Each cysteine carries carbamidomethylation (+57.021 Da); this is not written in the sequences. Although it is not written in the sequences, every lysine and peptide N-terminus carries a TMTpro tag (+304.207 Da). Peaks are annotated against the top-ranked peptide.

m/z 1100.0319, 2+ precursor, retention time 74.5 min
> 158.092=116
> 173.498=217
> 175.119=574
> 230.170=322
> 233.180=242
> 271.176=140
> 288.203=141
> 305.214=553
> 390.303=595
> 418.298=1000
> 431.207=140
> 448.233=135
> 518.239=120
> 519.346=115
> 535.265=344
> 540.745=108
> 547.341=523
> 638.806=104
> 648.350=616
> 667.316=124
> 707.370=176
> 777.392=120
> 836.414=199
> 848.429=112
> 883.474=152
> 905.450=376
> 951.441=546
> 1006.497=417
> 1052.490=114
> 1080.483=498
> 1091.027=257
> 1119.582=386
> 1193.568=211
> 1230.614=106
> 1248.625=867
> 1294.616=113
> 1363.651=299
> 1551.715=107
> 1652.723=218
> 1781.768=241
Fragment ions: y1-NH3+ at 158.092, y1+ at 175.119, y2-NH3+ at 271.176, y2+ at 288.203, cleaved tag at 305.214, a1+ at 390.303, b1+ at 418.298, y3-NH3+ at 431.207, y3+ at 448.233, y4-NH3+ at 518.239, a2+ at 519.346, y4+ at 535.265, b2+ at 547.341, y5+ at 648.350, b3+ at 707.370, y6+ at 777.392, b4+ at 836.414, y7+ at 848.429, y8+ at 905.450, b5+ at 951.441, y9+ at 1006.497, a6+ at 1052.490, b6+ at 1080.483, prec-H2O++ at 1091.027, y10+ at 1119.582, b7+ at 1193.568, y11-H2O+ at 1230.614, y11+ at 1248.625, b8+ at 1294.616, y12+ at 1363.651, b11+ at 1551.715, y14+ at 1652.723, y15+ at 1781.768
Ranked matches:
* LECEDELTGAEISCLR (99%)
PTMs: only the fixed ones
Molecular formula: C84[13C]7H152N22[15N]2O34S2
Backbone bonds with an ion: 15 of 15
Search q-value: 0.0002
Neutral mass: 2198.049 Da
Stretches of unproven order: none

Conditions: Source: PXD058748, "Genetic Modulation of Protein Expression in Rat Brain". This sample is of Rattus norvegicus origin. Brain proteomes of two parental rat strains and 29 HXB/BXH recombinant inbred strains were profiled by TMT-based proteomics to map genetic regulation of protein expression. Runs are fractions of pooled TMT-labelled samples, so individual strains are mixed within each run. Sample details: material: whole brain. Protease for the digest: trypsin. Recorded with HCD fragmentation (instrument: Orbitrap Fusion).